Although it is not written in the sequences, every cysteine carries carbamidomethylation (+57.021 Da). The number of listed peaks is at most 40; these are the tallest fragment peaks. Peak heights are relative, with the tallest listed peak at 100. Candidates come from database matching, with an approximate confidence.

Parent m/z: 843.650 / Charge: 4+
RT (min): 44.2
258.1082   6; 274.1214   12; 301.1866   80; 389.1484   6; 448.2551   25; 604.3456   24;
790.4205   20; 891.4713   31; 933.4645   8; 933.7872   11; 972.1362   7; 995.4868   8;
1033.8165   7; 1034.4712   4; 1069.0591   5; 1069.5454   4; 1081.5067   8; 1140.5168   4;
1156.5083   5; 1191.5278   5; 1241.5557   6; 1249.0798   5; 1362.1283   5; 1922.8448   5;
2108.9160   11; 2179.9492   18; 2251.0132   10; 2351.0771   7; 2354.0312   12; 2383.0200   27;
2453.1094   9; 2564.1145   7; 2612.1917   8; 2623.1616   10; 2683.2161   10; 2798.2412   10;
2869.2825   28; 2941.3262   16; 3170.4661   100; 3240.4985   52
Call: MAADADGTTSEADRRPHEPSTNAVTWGVFPGK [probable]
Modified residues: none; Chemical formula: C143H219N43O50S; Monoisotopic mass: 3370.5637 Da; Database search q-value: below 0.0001; Protein: MTHFR SAM-binding regulatory domain-containing protein (SMACR_06582, A0A8S8ZTK8); Observed mass: 3370.571 Da; Order not shown by the fragments: M1-A3, A5-A23, G27-V28, P30-K32
Matched peaks: AAD internal 258.11 | b3 274.12 | y3 301.19 | b4 389.15 | y4 448.26 | y6 604.35 | y7 790.42 | y8 891.47 | b23^2 1191.53

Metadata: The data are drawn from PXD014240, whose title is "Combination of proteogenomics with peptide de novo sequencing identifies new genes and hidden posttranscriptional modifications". This one is from Sordaria macrospora. Sample conditions: strain: R19027 (wild type); genotype: wild type; genome: PRJNA391581; material: mycelium; time: 7 days; medium: BMM liquid medium; method: trypsin digestion, pH 8. Protease used: trypsin.